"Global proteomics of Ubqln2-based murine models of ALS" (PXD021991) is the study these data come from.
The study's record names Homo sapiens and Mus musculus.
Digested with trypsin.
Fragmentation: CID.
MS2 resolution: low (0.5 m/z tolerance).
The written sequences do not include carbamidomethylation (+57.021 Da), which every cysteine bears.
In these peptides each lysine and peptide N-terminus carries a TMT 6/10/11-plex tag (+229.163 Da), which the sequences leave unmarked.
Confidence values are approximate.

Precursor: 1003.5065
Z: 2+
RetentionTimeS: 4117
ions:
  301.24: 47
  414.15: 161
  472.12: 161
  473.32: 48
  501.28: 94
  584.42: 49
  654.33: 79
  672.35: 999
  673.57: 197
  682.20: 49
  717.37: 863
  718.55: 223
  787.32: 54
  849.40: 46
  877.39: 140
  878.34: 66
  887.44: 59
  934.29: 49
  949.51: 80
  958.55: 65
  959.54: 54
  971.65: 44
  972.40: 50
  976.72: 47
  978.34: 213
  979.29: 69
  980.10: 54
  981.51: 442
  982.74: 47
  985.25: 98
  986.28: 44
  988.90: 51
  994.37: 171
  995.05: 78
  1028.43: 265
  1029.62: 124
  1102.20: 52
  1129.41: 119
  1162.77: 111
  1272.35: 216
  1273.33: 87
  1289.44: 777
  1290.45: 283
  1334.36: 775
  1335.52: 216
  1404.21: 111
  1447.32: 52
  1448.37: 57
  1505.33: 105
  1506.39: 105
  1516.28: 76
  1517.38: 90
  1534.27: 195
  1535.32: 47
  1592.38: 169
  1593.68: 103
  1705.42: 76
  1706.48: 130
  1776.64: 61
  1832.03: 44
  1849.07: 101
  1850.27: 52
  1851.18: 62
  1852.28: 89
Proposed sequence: ALSTDCTPSGDLSPLSR
Confidence: secure, 99%
Calculated mass: 2004.9989 Da | Precursor error: -0.2 ppm | Share of listed intensity explained: 71% | Observed mass: 2004.998 Da | Order taken from the database: P8-G10, P14-R17
Ion assignments: 301.24: b1, 414.15: b2, 472.12: y4, 501.28: b3, 584.42: b4-H2O, 654.33: y6-H2O, 672.35: y6, 717.37: b5, 718.55: b5 isotope, 787.32: y7, 849.40: a6, 877.39: b6, 878.34: b6 isotope, 978.34: b7, 979.29: b7 isotope, 994.37: parent-H2O++, 1028.43: y10, 1029.62: y10 isotope, 1129.41: y11, 1272.35: y12-NH3, 1273.33: y12-NH3 isotope, 1289.44: y12, 1290.45: y12 isotope, 1334.36: b11, 1335.52: b11 isotope, 1404.21: y13, 1447.32: b12, 1448.37: b12 isotope, 1505.33: y14, 1506.39: y14 isotope, 1592.38: y15